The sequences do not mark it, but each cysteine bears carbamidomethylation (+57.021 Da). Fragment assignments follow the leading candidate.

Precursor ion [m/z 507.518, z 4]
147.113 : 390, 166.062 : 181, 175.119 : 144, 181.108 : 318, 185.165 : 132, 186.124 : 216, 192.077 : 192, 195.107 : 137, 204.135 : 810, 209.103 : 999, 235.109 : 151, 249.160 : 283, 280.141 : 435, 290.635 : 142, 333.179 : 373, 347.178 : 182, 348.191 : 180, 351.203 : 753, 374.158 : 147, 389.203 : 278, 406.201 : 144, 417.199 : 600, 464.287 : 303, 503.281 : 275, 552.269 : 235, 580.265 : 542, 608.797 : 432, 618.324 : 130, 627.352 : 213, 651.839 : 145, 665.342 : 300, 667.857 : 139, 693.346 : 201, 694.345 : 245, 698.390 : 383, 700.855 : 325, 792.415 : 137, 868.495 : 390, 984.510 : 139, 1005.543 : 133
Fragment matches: 147.113 is y1 +K, 204.135 is y2 +G, 351.203 is y3 +F, 464.287 is y4 +L, 627.352 is y5 +Y, 698.390 is y6 +A, 868.495 is y8 +GI, 1005.543 is y9 +H, 503.281 is y9^2, 618.324 is y11^2 +TE, 667.857 is y12^2 +V, 209.103 is b2 +AH, 280.141 is b3 +A, 417.199 is b4 +H, 580.265 is b5 +Y, 290.635 is b5^2, 693.346 is b6 +I, 347.178 is b6^2, 792.415 is b7 +V, 608.797 is b11^2, 406.201 is b11^3, 665.342 is b12^2 +I, 700.855 is b13^2 +A, 186.124 is y2-18, 181.108 is a2, 389.203 is a4, 552.269 is a5, 235.109 is int(AY), 348.191 is int(IAY)
Leading candidate: AHAHYIVTEHGIAYLFGK
Posterior probability: 0.99
Modified residues: none | Formula: C96H139N25O24 | Explained intensity: 82% | Backbone bonds with an ion: 15 of 17 | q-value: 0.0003 | Protein match: Uncharacterized protein (M513_01126, A0A085MKZ7) | Protein positions: 416-433 | Observed mass: 2026.043 Da

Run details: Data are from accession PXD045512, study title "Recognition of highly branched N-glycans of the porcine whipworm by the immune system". Derived from Trichuris suis. Proteins were proteolysed with trypsin. The peptides were measured on Q Exactive.